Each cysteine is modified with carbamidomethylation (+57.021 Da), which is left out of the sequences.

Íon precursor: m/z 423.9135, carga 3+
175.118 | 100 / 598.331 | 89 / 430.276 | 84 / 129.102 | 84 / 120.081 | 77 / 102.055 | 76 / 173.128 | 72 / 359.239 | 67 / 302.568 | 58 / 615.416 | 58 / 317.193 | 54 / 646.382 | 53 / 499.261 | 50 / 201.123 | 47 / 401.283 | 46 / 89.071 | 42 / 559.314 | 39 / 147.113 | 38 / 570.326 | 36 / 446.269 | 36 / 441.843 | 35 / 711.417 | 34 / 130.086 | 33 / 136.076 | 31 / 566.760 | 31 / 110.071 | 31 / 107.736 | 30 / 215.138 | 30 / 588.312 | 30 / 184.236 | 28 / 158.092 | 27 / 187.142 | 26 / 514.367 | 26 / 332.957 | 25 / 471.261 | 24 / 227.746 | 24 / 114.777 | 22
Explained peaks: y1+ = 175.12, y3+ = 317.19, y4+ = 430.28, y5+ = 559.31, b5+ = 499.26, b6+ = 598.33, b7+ = 711.42, y1-NH3+ = 158.09, imm. E = 102.06
Sequences that fit:
1. SSRPAVLELAAR [0.99]
Modifications: none
Chemical formula: C54H96N18O17
Calculated mass: 1268.7201 Da
Intensity explained: 33%
Cleavages seen: 6 of 11
Source protein: Sugar phosphate phosphatase (ASPBRDRAFT_33255, A0A1L9UAJ9)
Order not fixed by the main ion series: S1-A5

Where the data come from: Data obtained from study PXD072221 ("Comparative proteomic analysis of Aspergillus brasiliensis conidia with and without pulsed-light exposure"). The biological material was derived from Aspergillus brasiliensis CBS 101740. Conditions of this sample: strain: CBS 101740; material: conidia; treatment: pulsed light; dose: 1.24 J/cm2. Protease: trypsin. The instrument used was Q Exactive HF.